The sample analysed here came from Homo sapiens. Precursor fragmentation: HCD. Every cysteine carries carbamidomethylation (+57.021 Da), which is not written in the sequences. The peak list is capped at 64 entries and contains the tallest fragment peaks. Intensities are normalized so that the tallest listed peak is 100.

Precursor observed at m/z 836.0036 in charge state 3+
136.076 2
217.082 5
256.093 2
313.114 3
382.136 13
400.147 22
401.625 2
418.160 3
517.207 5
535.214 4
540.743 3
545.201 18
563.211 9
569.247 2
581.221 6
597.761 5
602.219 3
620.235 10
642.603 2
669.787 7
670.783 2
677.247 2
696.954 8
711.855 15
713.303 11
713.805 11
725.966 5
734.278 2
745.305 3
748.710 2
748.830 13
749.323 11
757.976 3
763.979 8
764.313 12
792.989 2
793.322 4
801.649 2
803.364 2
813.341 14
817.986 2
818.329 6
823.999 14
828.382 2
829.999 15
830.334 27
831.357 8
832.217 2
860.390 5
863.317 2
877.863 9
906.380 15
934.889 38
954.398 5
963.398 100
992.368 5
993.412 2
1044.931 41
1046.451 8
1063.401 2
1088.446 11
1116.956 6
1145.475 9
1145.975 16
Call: ESGGSYGGGEEASGSGGGYGGGSGKSSHS
Conf.: 0.99
Formula: C98H144N32O46; Theoretical neutral mass: 2504.9912 Da; Mass error: -0.9 ppm; Intensity explained: 76%; Backbone bonds with an ion: 18 of 28; From protein: Keratin, type I cytoskeletal 9 (KRT9, P35527); Observed mass: 2504.989 Da
What each peak is:
- 136.076: immonium Y
- 217.082: b2
- 256.093: b3-18
- 313.114: b4-18
- 400.147: b5-18
- 418.160: b5
- 540.743: y12(2+)
- 563.211: b6-18
- 569.247: y13(2+)
- 581.221: b6
- 597.761: y14(2+)
- 620.235: b7-18
- 669.787: y16(2+)
- 677.247: b8-18
- 713.303: y17(2+)
- 713.805: y17(2+) 13C
- 734.278: b9-18
- 748.830: y18(2+)
- 763.979: y27(3+)
- 764.313: y27(3+) 13C
- 792.989: y28(3+)
- 793.322: y28(3+) 13C
- 803.364: y9
- 813.341: y19(2+)
- 829.999: precursor-18(3+)
- 830.334: precursor-17(3+)
- 860.390: y10
- 863.317: b10-18
- 877.863: y20(2+)
- 906.380: y21(2+)
- 934.889: y22(2+)
- 954.398: y23-18(2+)
- 963.398: y23(2+)
- 992.368: b11-18
- 1044.931: y24(2+)
- 1063.401: b12-18
- 1088.446: y25(2+)
- 1116.956: y26(2+)
- 1145.475: y27(2+)
- 1145.975: y27(2+) 13C